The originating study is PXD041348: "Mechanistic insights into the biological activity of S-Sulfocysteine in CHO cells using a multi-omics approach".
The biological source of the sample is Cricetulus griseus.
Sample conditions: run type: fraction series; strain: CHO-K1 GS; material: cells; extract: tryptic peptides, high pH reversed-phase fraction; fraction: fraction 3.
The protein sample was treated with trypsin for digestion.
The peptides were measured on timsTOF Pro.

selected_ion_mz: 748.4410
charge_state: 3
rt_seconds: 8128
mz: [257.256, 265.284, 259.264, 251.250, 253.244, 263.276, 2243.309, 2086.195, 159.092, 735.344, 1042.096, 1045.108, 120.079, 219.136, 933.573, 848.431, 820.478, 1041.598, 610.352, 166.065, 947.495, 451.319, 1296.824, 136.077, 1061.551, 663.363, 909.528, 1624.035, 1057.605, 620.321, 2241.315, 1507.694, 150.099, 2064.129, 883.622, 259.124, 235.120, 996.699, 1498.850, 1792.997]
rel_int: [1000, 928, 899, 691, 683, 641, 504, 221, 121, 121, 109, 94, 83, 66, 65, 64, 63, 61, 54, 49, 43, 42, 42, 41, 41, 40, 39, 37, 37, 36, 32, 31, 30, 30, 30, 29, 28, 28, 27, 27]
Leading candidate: [TMTpro]-EADDIVNWLK[TMTpro]K[TMTpro] - 90%
Chemical formula: C84[13C]21H170N18[15N]6O28
Calculated monoisotopic mass: 2242.3143 Da
Precursor mass error: -5.8 ppm
Share of listed intensity explained: 16%
Measured neutral mass: 2242.301 Da
Peak identities:
159.092,immonium W
451.319,y1
620.321,b3
735.344,b4
848.431,b5
883.622,y2
947.495,b6
996.699,y3
1061.551,b7
1296.824,y5
1624.035,y8
1792.997,b10
2243.309,p